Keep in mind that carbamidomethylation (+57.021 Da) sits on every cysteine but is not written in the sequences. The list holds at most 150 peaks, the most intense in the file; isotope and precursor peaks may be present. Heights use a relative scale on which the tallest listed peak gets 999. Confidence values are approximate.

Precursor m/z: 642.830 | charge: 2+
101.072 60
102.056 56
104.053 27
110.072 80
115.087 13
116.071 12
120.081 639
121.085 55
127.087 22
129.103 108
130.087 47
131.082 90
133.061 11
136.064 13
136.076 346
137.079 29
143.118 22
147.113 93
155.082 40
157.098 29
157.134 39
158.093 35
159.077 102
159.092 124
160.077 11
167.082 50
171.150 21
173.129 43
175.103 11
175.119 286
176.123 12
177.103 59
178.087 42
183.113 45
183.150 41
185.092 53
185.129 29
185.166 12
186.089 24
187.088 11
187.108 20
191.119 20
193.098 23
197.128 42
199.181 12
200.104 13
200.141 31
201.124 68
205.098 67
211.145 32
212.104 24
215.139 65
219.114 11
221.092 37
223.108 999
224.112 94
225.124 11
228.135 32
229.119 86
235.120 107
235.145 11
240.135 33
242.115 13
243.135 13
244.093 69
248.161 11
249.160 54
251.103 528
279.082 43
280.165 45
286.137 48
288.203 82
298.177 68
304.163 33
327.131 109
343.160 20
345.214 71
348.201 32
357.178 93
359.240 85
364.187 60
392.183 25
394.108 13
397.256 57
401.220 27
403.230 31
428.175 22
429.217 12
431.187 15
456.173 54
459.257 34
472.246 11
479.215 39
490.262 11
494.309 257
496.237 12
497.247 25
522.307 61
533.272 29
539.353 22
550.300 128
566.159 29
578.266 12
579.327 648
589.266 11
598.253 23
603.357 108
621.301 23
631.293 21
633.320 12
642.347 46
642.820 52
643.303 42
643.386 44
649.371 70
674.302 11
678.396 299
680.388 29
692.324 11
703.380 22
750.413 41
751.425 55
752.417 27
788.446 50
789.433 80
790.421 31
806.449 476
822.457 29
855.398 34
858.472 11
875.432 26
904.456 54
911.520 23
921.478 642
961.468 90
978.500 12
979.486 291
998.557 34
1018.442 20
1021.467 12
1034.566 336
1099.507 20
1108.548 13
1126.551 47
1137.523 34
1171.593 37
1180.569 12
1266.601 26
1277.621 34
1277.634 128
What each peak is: 175.119 -> y1 +R; 288.203 -> y2 +L; 359.240 -> y3 +A; 522.307 -> y4 +Y; 579.327 -> y5 +G; 678.396 -> y6 +V; 806.449 -> y7 +Q; 921.478 -> y8 +D; 1034.566 -> y9 +L; 251.103 -> b2 +SY; 364.187 -> b3 +L; 479.215 -> b4 +D; 158.093 -> y1-NH3; 789.433 -> y7-NH3; 904.456 -> y8-NH3; 589.266 -> b5-H2O; 223.108 -> a2; 129.103 -> internal-VG-CO; 157.098 -> internal-VG; 157.134 -> internal-AL-CO; 185.129 -> internal-AL; 193.098 -> internal-GY-CO; 200.141 -> internal-QV-CO; 201.124 -> internal-LD-CO; 221.092 -> internal-GY; 228.135 -> internal-QV; 229.119 -> internal-LD; 244.093 -> internal-DQ; 343.160 -> internal-DQV; 357.178 -> internal-LDQ; 392.183 -> internal-YLD; 101.072 -> immonium Q; 136.076 -> immonium Y; 137.079 -> immonium Y isotope; 176.123 -> y1 isotope; 224.112 -> a2 isotope
Candidates, best first:
* SYLDQVGYALR, probability 99%
Theoretical neutral mass: 1283.6510 Da
Share of listed intensity explained: 53%
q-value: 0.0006
Observed mass: 1283.645 Da

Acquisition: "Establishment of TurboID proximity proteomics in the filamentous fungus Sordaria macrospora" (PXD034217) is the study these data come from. Sampled organism(s): Sordaria macrospora. Sample conditions: material: mycelium; medium: Sordaria Westergaard's medium with 50 nM biotin and 40 mg/L arginine; time: 4 days growth; treatment: biotin boost 10 µM, 30 min; extract: biotin affinity purification (Strep-Tactin). The proteins had been digested by trypsin. Note that the instrument was Q Exactive HF. Charge deconvolution was applied to those fragments whose charge was readable.